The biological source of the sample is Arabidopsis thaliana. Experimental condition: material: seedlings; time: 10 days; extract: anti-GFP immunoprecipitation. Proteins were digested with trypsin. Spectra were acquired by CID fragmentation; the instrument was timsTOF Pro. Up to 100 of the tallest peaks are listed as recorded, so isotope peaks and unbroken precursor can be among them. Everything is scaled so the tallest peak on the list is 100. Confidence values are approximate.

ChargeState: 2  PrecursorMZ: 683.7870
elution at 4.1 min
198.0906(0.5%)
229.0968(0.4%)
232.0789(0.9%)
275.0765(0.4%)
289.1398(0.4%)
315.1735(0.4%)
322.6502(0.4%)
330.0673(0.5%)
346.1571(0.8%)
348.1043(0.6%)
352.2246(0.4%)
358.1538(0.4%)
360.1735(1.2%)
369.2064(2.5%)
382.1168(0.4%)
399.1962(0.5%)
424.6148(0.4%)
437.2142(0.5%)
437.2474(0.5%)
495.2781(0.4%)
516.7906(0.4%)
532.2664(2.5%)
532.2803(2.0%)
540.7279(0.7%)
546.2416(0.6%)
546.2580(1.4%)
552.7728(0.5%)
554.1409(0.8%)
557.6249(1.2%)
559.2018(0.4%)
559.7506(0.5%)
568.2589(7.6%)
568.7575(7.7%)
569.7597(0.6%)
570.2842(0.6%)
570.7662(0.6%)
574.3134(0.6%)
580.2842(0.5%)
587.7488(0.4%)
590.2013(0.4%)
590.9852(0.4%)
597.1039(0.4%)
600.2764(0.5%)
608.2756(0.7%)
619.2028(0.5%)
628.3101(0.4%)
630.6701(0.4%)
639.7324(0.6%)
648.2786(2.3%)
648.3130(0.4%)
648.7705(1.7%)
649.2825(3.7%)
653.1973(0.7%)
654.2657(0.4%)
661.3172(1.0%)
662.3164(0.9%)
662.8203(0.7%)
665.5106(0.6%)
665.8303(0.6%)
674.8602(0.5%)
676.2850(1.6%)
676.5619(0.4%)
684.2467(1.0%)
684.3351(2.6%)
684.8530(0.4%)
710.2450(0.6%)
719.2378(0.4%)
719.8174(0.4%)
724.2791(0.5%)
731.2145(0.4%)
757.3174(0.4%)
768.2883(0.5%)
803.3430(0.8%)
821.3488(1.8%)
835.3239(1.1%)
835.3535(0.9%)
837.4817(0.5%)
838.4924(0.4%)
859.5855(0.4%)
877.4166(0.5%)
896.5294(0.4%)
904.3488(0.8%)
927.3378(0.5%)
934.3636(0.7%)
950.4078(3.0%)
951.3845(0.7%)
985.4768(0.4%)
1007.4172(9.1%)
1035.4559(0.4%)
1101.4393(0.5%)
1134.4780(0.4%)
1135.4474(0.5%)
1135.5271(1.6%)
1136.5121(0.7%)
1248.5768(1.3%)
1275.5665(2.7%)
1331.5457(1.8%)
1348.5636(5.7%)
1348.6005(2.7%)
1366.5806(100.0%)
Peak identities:
369.2064,y3+ +HGR
532.2664,y4+ +Y
661.3172,y5+ +E
821.3488,y6+ +C[Carbamidomethyl]
950.4078,y7+ +E
1007.4172,y8+ +G
1135.5271,y9+ +K
568.2589,y9++
648.2786,y10++ +C[Carbamidomethyl]
232.0789,b2+ +AC[Carbamidomethyl]
360.1735,b3+ +K
546.2416,b5+ +GE
835.3239,b7+ +C[Carbamidomethyl]E
1135.4474,b9+ +YH
322.6502,y5-NH3++
803.3430,y6-H2O+
559.7506,y9-NH3++
1366.5806,precursor+
568.7575,y9++ 13C
Likeliest peptide: AC[Carbamidomethyl]KGEC[Carbamidomethyl]EYHGR, very high, 99%
Mods: carbamidomethylation on C2 and carbamidomethylation on C6; Chemical formula: C54H83N19O19S2; Calculated mass: 1365.5554 Da; Mass error: +3.0 ppm; Bonds covered: 9 of 10; Neutral mass: 1365.559 Da; Stretches of unproven order: G10-R11